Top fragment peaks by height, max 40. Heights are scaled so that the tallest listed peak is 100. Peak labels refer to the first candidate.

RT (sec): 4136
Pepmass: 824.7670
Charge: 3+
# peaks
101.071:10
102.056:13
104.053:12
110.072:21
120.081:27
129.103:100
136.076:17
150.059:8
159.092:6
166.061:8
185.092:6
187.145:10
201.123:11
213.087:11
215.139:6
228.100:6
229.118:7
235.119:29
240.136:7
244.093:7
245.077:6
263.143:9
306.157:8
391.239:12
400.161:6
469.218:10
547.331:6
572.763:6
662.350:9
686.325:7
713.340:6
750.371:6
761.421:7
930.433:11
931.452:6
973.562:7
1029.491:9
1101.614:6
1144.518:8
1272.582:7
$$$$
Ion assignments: 102.06 -> E immonium, 391.24 -> y3, 104.05 -> M immonium, 930.43 -> b9, 101.07 -> Q immonium, 1029.49 -> b10, 662.35 -> y6, 263.14 -> y2, 150.06 -> y1, 1144.52 -> b11, 761.42 -> y7, 1272.58 -> b12, 973.56 -> y9, 686.33 -> b13++, 572.76 -> b11++, 547.33 -> y5, 1101.61 -> y10, 750.37 -> b14++
Candidate peptides:
- NADRLGSSEVDQVQLVVDGVKLM	high
Modified residues: none | Mass error: +4.1 ppm | Intensity explained: 32% | Cleavages seen: 12 of 22 | Protein: creatine kinase (C7ASM1) | Observed mass: 2471.279 Da | Order taken from the database: N1-E9, L15-V16, G19-V20

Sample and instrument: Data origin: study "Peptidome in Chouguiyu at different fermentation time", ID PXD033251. The specimen is from Siniperca chuatsi. Which protease was used? None; the peptides were measured undigested. Fragmentation by HCD; spectra measured on Q Exactive HF.